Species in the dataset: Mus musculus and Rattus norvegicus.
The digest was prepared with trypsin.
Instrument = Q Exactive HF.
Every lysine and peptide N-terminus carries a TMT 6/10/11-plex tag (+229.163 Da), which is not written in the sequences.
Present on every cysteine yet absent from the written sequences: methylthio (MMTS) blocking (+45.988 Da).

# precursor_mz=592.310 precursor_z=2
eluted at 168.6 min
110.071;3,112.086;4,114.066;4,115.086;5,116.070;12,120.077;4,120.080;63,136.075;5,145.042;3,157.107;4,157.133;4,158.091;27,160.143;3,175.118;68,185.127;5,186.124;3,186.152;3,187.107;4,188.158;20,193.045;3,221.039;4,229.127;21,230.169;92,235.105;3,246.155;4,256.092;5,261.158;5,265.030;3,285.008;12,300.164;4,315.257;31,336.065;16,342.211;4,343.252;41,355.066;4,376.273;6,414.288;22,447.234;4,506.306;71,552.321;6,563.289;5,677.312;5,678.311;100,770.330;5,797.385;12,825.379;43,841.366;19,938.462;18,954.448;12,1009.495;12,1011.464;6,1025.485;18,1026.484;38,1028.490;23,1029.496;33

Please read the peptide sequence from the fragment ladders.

Neutral precursor mass: 1182.605 Da, from m/z 592.310 at charge 2+.

y series (read from the C-terminus; start 19.018, water plus a proton):
y1 175.118: +156.100 = R
y2 246.155: +71.037 = A
y4 506.306: +260.151 = maybe F + L/I; order not shown
y6 770.330: +264.024 = maybe C(+45.99) + D; order not shown
y7 841.366: +71.036 = A
MH+ minus the last y ion: 342.25 = L/I with the terminal +229.16

b-ion ladder, read starting at the N-terminus, from a single proton (1.007):
b1 343.252: +342.245 = L/I with the terminal +229.16
b2 414.288: +71.036 = A
b3 563.289: +149.001 = C(+45.99)
b4 678.311: +115.022 = D
b5 825.379: +147.068 = F
b6 938.462: +113.083 = L/I
b7 1009.495: +71.033 = A
What remains between the final b ion and the whole peptide (MH+, less water)? 156.11 = R

Calculated mass 1182.609 Da; matched peptide LACDFLAR. Caveat: nothing in these steps tells L from I.

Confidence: high, 99%
Explained peaks: 678.311 b4, 230.169 tag ion, 506.306 y4, 175.118 y1, 120.080 imm. F, 825.379 b5, 343.252 b1, 315.257 a1, 158.091 y1-NH3, 414.288 b2, 229.127 y2-NH3, 841.366 y7, 938.462 b6, 336.065 int. ACD, 1009.495 b7, 797.385 a5, 563.289 b3, 185.127 int. LA, 261.158 int. FL, 770.330 y6, 157.133 int. LA-CO, 221.039 int. AC, 112.086 imm. R-NH3, 342.211 y3-NH3, 246.155 y2, 157.107 y1-H2O, 265.030 int. CD, 193.045 int. AC-CO